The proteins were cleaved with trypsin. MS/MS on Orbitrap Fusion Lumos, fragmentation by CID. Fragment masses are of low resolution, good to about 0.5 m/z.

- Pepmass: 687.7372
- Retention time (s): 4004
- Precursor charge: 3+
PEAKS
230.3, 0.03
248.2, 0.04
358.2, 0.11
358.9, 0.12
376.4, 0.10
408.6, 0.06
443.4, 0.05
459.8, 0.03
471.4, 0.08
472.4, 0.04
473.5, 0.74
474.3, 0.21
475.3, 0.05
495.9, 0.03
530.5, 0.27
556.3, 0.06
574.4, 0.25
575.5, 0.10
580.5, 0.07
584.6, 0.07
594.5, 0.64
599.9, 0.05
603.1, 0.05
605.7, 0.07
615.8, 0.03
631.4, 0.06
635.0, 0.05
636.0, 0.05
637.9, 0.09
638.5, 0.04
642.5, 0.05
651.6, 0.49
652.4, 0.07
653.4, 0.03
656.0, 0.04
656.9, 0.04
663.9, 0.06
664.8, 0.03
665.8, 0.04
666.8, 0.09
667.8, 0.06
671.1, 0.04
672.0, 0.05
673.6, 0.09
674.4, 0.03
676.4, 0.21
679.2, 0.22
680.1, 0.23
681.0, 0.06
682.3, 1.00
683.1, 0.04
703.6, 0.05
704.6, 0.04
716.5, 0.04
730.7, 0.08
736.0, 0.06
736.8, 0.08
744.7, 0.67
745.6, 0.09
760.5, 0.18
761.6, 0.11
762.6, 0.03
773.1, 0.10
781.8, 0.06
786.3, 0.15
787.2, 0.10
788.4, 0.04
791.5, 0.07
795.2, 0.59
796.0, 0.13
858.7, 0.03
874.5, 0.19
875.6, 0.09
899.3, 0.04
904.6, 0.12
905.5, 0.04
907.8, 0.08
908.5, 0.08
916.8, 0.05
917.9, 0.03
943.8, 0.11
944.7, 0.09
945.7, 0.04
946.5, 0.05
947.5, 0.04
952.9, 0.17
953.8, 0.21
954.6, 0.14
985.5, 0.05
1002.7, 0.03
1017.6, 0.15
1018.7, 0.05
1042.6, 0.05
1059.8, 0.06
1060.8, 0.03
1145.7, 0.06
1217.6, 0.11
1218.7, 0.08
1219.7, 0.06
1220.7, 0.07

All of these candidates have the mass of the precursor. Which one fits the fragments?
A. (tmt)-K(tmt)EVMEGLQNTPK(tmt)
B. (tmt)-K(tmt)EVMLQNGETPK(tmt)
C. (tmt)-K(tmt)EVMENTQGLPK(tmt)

B: (tmt)-K(tmt)EVMLQNGETPK(tmt). Matched b and y ions per candidate: 10 for A, 19 for B and 8 for C.

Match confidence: 99%
Ion assignments: b2++ at 358.9, y1 at 376.4, y2 at 473.5, b5++ at 530.5, y3 at 574.4, y3 13C at 575.5, b6++ at 594.5, b7++ at 651.6, y10++ at 673.6, b8++ at 680.1, y4 at 703.6, b2 at 716.5, b9++ at 744.7, y5 at 760.5, y5 13C at 761.6, b10-H2O++ at 786.3, b10++ at 795.2, y6 at 874.5, y6 13C at 875.6, b4 at 946.5, b5 at 1059.8, b5 13C at 1060.8